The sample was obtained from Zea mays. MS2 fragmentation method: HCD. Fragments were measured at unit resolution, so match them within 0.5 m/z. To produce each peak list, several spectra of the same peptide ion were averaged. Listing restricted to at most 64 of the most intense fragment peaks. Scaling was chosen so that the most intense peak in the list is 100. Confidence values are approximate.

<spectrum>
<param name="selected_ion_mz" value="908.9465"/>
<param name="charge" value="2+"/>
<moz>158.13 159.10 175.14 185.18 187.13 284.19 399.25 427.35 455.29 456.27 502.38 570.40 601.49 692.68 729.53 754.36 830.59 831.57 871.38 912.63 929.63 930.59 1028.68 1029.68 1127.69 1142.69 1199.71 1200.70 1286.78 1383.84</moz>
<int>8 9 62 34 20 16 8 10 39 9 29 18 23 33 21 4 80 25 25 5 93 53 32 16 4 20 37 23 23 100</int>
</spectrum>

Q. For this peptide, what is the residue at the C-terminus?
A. The residue is arginine (R).

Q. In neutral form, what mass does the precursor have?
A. The value is 1815.878 Da, the product of (m/z − 1.00728) and 2.

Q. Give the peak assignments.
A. y1 = 175.14; y4 = 502.38; y5 = 601.49; y6 = 729.53; y7 = 830.59; y8 = 929.63; y9 = 1028.68; y10 = 1142.69; y11 = 1199.71; y12 = 1286.78; y13 = 1383.84; y13^2 = 692.68; y1-17 = 158.13; y8-17 = 912.63; b9-17 = 871.38; y7 M+1 = 831.57; y8 M+1 = 930.59; y9 M+1 = 1029.68; y11 M+1 = 1200.70

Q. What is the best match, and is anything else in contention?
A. C[Carbamidomethyl]ASDPSGNVVTQVLDVR (99%)

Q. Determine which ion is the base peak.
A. The m/z 1383.84 peak is y13, meaning the last 13 residues (PSGNVVTQVLDVR), charge 1+.